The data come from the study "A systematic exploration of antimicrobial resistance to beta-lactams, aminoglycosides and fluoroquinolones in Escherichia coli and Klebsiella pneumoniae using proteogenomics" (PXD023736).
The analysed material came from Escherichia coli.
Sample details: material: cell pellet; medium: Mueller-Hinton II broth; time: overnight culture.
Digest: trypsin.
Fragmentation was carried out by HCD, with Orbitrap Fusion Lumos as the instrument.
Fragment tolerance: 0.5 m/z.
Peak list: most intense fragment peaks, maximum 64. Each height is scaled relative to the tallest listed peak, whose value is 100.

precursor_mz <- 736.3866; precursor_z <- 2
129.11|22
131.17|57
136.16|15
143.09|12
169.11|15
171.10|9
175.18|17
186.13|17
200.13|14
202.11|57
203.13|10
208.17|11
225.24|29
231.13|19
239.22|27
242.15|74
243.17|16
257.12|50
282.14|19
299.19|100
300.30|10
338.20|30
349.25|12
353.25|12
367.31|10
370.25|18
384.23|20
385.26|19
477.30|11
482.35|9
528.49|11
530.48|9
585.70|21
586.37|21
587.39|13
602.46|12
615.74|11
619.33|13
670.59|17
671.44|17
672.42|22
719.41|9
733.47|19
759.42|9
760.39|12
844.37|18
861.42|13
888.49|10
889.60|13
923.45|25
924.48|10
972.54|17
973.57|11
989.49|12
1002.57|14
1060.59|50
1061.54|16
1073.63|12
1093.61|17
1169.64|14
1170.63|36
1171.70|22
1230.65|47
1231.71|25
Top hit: LQGIAQQNSFKHT - 99%
Modified residues: none
Formula: C64H102N20O20
Monoisotopic mass: 1470.7579 Da
Bonds covered: 9 of 12
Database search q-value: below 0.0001
Neutral mass: 1470.759 Da
Residues the ladder does not order: L1-Q2, S9-F10, H12-T13
Peak annotations: 257.12 -> y2; 385.26 -> y3; 619.33 -> y5; 733.47 -> y6; 861.42 -> y7; 989.49 -> y8; 1060.59 -> y9; 1230.65 -> y11; 242.15 -> b2; 299.19 -> b3; 225.24 -> b2-NH3; 282.14 -> b3-NH3; 923.45 -> b9-NH3; 384.23 -> a4; 367.31 -> y6++ or y3-H2O; 924.48 -> b9-NH3 isotope; 1061.54 -> y9 isotope; 1231.71 -> y11 isotope